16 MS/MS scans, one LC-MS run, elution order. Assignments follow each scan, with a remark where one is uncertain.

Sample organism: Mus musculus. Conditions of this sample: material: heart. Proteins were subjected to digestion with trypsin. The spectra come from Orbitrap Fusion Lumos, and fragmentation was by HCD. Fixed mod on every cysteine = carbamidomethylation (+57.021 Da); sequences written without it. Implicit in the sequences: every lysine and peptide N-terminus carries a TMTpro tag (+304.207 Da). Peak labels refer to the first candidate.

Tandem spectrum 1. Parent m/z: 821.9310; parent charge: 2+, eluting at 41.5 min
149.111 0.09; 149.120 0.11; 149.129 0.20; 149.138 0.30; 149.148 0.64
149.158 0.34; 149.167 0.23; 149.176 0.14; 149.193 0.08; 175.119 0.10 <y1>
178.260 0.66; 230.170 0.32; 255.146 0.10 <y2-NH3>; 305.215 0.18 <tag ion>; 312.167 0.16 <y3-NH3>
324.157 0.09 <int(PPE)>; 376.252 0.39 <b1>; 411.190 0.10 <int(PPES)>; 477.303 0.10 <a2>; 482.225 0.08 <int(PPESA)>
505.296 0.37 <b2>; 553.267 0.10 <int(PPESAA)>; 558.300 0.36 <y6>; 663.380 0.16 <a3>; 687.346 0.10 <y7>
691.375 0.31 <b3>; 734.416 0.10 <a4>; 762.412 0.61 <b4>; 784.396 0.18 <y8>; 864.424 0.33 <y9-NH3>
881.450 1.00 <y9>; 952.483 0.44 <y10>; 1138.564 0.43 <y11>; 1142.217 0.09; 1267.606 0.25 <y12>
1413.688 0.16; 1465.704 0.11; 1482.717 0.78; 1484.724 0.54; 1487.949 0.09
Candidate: AEWAPPESAAGPR
Match confidence: secure, 99%
Close rivals: none close

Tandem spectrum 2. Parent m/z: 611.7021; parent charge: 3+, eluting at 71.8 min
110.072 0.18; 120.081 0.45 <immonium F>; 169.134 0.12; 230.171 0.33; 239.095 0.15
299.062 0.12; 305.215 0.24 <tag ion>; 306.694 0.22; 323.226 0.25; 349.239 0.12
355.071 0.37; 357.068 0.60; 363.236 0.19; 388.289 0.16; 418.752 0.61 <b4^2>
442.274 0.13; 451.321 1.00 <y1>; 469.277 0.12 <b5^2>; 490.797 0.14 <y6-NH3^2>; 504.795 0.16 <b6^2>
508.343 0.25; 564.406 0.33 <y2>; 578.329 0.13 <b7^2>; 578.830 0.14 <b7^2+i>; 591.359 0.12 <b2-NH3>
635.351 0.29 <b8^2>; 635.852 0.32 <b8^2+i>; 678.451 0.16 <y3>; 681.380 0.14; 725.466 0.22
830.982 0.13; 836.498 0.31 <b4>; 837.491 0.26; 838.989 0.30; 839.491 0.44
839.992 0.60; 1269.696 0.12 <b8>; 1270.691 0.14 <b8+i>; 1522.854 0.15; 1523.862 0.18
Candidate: RFLDTAFNLK
Match confidence: secure, 99%
Close rivals: none close

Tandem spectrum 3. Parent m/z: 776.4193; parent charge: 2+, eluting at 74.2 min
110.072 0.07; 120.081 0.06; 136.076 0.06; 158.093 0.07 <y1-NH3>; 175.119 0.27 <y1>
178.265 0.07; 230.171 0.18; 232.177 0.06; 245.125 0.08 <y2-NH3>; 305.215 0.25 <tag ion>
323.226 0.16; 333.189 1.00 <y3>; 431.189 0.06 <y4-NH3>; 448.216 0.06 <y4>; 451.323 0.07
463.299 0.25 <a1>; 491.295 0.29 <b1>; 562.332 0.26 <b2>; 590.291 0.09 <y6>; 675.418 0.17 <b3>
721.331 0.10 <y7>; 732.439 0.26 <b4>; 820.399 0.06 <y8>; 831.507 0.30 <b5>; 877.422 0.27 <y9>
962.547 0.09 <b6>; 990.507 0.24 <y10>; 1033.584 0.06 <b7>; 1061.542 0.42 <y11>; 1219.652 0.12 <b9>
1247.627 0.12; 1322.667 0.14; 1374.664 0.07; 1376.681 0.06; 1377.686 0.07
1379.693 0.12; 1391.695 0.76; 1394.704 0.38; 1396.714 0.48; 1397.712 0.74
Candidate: WALGVMAADASR
Match confidence: secure, 99%
Close rivals: none close

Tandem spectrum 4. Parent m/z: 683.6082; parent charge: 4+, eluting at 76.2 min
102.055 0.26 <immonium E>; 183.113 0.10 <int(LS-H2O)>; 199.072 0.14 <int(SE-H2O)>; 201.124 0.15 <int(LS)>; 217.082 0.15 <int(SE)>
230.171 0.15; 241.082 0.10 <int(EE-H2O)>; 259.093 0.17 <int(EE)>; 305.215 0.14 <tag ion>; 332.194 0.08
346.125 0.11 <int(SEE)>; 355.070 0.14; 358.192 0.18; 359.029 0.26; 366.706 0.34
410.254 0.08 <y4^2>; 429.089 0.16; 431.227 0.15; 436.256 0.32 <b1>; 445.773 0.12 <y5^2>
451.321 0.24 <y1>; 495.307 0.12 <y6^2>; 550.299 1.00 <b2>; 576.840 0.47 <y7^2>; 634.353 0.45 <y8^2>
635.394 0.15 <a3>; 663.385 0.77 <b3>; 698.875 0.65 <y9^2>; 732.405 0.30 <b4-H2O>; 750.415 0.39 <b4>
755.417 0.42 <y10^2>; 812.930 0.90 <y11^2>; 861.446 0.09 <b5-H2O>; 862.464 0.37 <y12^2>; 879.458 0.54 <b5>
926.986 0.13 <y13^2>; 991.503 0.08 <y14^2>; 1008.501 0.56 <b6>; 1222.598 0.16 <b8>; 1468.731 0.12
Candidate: MNLSEEVDLEDYVARPDK
Match confidence: secure, 99%
Close rivals: none close

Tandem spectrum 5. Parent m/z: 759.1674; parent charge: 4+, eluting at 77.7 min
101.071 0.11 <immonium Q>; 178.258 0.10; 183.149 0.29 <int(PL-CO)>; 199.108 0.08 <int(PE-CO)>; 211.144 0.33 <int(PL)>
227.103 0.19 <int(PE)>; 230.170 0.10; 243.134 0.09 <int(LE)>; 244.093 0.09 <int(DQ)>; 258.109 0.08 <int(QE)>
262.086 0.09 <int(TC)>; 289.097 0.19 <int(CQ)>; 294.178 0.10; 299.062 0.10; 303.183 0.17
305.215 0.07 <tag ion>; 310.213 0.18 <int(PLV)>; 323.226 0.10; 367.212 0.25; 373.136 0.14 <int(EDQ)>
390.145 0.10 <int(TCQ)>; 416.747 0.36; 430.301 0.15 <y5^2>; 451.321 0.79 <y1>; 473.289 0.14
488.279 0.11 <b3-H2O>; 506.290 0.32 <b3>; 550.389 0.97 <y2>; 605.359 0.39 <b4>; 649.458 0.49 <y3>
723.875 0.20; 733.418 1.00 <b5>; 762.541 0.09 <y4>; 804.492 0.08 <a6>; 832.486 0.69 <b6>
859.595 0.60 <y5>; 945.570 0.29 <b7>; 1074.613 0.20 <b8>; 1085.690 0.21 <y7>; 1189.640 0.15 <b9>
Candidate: GGSVQVLEDQELTCQPEPLVVK
Match confidence: secure, 99%
Close rivals: none close

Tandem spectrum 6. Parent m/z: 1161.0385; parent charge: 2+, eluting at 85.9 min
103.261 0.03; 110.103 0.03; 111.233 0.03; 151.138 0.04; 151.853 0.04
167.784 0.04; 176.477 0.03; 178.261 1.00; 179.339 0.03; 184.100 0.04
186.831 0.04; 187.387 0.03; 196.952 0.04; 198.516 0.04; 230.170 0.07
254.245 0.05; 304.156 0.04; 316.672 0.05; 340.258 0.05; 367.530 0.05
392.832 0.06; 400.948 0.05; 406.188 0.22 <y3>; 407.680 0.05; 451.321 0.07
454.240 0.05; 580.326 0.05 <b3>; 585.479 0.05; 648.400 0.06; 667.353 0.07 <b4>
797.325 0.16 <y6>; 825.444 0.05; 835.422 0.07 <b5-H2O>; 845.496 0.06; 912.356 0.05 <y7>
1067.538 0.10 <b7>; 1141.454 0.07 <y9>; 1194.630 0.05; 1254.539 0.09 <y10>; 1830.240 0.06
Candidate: SSTSWVDITQDFEDACR
Match confidence: probable, 90%
Close rivals: none close

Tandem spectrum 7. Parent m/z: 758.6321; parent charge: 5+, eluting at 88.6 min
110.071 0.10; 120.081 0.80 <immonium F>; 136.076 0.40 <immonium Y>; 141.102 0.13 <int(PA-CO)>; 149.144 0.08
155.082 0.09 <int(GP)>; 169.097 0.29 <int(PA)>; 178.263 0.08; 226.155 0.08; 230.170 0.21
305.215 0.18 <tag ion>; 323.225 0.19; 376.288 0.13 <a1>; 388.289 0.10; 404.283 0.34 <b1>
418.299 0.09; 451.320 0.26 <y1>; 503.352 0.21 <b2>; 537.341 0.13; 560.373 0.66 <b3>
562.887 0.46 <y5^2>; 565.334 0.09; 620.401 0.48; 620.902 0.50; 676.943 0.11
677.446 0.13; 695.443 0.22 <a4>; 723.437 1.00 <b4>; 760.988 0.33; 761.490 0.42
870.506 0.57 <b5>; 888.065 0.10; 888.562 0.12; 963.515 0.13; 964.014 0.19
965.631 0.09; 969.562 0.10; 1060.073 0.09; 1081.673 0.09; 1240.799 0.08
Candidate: VVGYFVSGCDPTIM[+15.9949]GIGPVPAINGALKK
Match confidence: probable, 90%
Close rivals: none close

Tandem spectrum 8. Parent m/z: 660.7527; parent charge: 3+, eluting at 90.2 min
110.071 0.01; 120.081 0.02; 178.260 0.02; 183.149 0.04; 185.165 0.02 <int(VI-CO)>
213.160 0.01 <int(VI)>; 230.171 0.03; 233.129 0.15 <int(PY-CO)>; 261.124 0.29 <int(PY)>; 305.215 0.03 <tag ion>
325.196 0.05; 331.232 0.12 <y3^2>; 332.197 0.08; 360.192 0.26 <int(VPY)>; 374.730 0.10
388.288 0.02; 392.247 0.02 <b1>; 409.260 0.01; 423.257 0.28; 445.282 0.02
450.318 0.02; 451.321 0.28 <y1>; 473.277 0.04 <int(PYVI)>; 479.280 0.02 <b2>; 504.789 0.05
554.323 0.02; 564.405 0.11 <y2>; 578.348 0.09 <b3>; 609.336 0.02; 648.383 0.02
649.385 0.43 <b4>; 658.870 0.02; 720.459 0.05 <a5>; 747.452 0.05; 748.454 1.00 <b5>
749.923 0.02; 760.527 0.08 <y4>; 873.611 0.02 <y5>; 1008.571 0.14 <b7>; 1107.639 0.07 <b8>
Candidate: SSVAVPYVIVPLK
Match confidence: secure, 99%
Close rivals: none close

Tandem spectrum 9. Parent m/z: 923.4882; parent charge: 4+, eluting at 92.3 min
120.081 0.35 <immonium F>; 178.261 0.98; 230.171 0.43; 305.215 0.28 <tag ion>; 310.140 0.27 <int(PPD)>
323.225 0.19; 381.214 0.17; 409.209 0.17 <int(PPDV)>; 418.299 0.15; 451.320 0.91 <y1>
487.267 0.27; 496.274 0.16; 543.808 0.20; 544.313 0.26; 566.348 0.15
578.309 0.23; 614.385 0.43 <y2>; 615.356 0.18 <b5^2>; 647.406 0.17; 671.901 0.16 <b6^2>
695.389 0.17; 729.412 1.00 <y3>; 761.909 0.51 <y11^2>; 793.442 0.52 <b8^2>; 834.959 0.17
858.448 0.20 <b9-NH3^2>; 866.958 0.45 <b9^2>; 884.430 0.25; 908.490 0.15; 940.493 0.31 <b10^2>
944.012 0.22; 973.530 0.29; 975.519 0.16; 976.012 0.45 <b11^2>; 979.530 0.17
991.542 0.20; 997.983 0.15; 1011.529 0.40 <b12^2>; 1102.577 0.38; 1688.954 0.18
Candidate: FSKEEIDQM[+15.9949]FAAFPPDVTGNLDYK
Match confidence: probable, 90%
Close rivals: none close

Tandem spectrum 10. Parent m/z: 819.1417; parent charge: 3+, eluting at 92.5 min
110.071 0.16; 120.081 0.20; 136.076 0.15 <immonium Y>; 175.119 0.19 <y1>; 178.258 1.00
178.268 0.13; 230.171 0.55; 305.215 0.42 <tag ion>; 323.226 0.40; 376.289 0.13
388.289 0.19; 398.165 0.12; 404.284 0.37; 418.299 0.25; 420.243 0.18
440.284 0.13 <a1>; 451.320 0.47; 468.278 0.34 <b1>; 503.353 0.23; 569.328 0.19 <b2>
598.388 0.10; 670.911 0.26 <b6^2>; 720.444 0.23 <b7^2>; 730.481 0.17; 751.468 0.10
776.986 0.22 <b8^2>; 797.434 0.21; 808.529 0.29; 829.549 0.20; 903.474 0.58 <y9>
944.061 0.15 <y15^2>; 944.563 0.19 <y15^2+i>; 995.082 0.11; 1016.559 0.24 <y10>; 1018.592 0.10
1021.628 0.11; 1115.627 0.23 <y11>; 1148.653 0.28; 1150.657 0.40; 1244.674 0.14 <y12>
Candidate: YTPLKEVLPLMTAAGSR
Match confidence: probable, 90%
Close rivals: none close

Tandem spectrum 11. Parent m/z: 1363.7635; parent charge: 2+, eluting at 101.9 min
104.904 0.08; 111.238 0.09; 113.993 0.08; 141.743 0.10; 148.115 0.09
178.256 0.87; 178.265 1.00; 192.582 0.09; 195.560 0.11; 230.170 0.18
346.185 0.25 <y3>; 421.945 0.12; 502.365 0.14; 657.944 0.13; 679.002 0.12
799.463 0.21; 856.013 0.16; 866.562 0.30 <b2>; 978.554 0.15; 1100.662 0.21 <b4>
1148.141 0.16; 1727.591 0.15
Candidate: EKFSPLTANLMNLLAENGR
Match confidence: uncertain, 60%
Close rivals: anything else [uncertain, 40%]

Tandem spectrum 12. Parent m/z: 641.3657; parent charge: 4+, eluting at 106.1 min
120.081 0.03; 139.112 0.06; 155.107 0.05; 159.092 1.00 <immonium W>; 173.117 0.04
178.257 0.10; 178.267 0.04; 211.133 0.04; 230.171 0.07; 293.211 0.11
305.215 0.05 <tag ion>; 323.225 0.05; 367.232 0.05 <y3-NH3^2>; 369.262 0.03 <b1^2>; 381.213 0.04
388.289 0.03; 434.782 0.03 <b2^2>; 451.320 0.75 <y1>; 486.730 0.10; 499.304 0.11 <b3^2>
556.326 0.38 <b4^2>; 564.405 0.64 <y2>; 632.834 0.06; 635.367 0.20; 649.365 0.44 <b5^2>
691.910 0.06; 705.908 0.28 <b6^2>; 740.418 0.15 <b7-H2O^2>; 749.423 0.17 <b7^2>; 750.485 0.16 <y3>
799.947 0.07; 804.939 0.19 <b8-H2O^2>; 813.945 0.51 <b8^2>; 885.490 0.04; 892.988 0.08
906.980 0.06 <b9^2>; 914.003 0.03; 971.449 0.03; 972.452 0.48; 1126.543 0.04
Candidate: KMENWLSEWWLK
Match confidence: secure, 99%
Close rivals: none close

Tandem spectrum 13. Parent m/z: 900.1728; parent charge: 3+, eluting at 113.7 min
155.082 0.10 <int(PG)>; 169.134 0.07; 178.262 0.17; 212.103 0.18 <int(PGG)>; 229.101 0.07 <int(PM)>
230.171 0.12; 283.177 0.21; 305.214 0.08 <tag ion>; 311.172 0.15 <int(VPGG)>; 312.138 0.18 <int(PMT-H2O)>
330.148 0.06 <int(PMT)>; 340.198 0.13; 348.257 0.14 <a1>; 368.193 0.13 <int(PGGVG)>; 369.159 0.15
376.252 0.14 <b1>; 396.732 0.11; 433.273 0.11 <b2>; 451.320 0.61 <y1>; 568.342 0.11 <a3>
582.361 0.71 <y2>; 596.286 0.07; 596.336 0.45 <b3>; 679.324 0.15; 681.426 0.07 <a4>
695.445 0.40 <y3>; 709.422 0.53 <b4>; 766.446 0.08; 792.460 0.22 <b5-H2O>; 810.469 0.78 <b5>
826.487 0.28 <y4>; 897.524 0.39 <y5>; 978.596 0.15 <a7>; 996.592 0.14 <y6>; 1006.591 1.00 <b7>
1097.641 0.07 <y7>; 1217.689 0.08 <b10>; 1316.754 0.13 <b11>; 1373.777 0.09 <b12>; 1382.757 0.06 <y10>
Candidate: AGYITPVPGGVGPMTVAMLMK
Match confidence: secure, 99%
Close rivals: none close

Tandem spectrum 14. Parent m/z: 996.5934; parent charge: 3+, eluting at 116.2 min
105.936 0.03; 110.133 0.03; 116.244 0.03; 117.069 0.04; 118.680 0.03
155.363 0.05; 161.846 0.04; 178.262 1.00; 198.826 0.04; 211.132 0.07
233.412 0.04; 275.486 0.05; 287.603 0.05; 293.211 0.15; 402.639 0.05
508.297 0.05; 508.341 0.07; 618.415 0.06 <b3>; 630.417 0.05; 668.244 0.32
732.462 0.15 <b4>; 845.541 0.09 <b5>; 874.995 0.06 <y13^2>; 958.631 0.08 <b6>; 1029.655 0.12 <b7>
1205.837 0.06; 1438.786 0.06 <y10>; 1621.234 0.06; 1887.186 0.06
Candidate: TLVNLLAPLNPVLSTAALDCKR
Match confidence: probable, 90%
Close rivals: none close

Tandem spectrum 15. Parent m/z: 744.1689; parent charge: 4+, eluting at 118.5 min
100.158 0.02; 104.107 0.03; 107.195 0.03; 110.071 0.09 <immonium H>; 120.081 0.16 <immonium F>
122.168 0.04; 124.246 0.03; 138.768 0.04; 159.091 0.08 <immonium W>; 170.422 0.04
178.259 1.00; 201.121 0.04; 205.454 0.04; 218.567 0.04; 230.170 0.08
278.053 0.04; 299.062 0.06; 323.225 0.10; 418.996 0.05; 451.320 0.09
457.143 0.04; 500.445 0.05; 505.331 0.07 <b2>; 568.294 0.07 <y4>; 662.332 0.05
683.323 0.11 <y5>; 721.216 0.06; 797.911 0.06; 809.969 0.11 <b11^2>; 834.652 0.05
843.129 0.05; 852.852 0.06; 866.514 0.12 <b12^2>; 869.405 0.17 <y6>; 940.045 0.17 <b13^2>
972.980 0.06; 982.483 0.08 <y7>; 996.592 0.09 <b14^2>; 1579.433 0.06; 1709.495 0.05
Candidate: SLPIFEVQRPFLFLLWDQQHR
Match confidence: probable, 90%
Close rivals: none close

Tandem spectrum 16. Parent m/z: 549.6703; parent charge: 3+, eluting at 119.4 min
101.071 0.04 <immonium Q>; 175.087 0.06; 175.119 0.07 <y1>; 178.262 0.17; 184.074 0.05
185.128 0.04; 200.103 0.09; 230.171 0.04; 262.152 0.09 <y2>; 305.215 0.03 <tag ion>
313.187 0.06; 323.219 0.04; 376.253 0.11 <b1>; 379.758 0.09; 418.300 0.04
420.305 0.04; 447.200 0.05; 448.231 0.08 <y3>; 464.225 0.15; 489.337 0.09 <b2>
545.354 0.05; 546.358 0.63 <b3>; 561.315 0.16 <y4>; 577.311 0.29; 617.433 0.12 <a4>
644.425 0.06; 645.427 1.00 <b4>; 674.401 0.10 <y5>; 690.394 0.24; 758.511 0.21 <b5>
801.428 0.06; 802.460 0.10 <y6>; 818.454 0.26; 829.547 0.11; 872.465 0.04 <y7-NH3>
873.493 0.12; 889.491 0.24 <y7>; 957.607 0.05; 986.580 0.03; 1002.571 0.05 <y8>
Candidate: ALGVLSQLIWSR
Match confidence: secure, 99%
Close rivals: none close